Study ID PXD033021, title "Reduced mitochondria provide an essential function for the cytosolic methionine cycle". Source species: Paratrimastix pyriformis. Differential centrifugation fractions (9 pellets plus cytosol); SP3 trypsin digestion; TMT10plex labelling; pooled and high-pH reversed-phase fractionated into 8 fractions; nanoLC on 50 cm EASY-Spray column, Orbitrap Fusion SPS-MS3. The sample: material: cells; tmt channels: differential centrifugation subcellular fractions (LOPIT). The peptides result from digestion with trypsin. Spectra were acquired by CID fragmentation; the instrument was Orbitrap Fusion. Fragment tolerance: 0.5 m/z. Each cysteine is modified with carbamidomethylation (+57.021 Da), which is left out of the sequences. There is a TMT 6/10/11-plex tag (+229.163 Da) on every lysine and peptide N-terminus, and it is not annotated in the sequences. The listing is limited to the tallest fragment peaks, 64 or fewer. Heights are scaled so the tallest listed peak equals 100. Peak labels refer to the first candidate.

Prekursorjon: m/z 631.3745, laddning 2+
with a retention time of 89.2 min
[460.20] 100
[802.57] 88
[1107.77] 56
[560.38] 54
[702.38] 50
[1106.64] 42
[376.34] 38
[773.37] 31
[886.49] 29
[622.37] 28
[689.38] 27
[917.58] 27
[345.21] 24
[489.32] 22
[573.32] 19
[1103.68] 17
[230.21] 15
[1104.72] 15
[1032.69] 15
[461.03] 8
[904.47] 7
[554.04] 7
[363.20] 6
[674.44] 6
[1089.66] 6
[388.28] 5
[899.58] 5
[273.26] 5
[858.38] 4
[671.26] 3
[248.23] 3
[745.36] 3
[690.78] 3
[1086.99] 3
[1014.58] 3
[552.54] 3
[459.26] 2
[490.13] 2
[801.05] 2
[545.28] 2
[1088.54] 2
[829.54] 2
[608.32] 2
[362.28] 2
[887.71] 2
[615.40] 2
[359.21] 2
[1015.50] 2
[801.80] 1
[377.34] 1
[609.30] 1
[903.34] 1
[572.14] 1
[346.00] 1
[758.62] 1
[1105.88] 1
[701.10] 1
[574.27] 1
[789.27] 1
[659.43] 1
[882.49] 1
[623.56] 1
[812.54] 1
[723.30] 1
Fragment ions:
* 345.21 = b1
* 376.34 = y1
* 377.34 = y1 isotope
* 459.26 = y6(2+)
* 460.20 = b2
* 461.03 = b2 isotope
* 489.32 = y2
* 490.13 = y2 isotope
* 545.28 = a3
* 560.38 = y3
* 573.32 = b3
* 574.27 = b3 isotope
* 622.37 = prec-H2O(2+)
* 674.44 = a4
* 689.38 = y4
* 702.38 = b4
* 745.36 = a5
* 773.37 = b5
* 802.57 = y5
* 886.49 = b6
* 899.58 = y6-H2O
* 917.58 = y6
Plausible peptides:
* DDLEALK (prob. 99%)
Error: +1.1 ppm | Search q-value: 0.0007 | Protein: 40S ribosomal protein S18 (PAPYR_10026, A0ABQ8U6V7) | Position in protein: 165-171 | Neutral mass: 1260.734 Da | Residues whose order the peaks leave open: none